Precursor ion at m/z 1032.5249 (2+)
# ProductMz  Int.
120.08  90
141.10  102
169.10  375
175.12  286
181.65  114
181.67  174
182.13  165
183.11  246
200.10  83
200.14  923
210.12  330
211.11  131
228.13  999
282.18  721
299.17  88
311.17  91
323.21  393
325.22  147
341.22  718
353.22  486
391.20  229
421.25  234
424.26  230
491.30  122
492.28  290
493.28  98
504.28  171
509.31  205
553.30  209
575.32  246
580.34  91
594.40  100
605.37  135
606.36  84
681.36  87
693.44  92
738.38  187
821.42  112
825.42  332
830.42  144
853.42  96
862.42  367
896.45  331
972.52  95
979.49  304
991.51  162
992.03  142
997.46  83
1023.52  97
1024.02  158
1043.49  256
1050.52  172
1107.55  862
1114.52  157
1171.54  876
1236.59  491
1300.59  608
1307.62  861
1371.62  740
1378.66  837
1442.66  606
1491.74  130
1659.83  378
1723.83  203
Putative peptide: QVLPALAAEGAM[Oxidation]ASYALSER - 0.99
Calculated monoisotopic mass: 2063.0357 Da
Error: -0.2 ppm
Cleavages seen: 16 of 19
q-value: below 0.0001
Organism: Mycobacterium tuberculosis
Precursor neutral mass: 2063.035 Da
Fragment annotation: 141.10 = internal PA-CO, 169.10 = internal PA, 175.12 = y1, 200.14 = a2, 210.12 = b2-H2O, 211.11 = b2-NH3, 228.13 = b2, 282.18 = internal LPA, 323.21 = b3-H2O, 341.22 = b3, 353.22 = internal PALA, 391.20 = y3, 421.25 = b4-NH3, 424.26 = internal PALAA, 491.30 = b5-H2O, 492.28 = b5-NH3, 504.28 = y4, 509.31 = b5, 553.30 = internal PALAAE, 575.32 = y5, 605.37 = b6-NH3, 693.44 = b7, 738.38 = y6, 825.42 = y7, 830.42 = y17-CH4SO 2+, 853.42 = y17-H2O 2+, 862.42 = y17 2+, 896.45 = y8, 979.49 = y9-CH4SO, 1023.52 = prec-H2O 2+, 1024.02 = prec-NH3 2+, 1043.49 = y9, 1050.52 = y10-CH4SO, 1107.55 = y11-CH4SO, 1114.52 = y10, 1171.54 = y11, 1236.59 = y12-CH4SO, 1300.59 = y12, 1307.62 = y13-CH4SO, 1371.62 = y13, 1378.66 = y14-CH4SO, 1442.66 = y14, 1723.83 = y17

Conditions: The sample was sourced from Mycobacterium tuberculosis H37Rv. Proteolytic enzyme: trypsin. The data come from Orbitrap Eclipse.